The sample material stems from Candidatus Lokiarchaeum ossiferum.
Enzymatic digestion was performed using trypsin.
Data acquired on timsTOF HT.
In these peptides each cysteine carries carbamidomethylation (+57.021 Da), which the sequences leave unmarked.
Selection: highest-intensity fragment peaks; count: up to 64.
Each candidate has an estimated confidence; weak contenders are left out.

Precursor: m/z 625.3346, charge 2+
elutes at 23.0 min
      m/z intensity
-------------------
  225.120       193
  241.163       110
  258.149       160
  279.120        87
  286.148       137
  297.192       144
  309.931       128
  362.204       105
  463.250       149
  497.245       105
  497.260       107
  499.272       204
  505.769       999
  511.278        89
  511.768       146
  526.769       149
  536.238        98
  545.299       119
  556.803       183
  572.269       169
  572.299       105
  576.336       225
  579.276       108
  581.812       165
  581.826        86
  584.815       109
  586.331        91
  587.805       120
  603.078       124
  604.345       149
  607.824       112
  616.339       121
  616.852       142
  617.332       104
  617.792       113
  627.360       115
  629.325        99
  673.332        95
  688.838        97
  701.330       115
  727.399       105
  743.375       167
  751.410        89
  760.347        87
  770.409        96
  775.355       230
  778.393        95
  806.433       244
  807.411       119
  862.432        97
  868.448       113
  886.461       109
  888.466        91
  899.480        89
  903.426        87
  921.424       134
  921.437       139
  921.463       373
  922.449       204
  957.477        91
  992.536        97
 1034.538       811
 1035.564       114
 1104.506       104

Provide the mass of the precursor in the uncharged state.
It comes to 1248.655 Da, via (m/z − 1.00728) × 2.

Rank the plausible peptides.
SKLDETLTSQK, probability 0.99

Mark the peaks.
- 362.20: y3
- 463.25: y4
- 576.34: y5
- 806.43: y7
- 921.46: y8
- 1034.54: y9
- 581.83: y10^2
- 888.47: b8
- 258.15: y2-NH3
- 903.43: y8-H2O
- 957.48: b9-H2O
- 616.34: precursor-H2O^2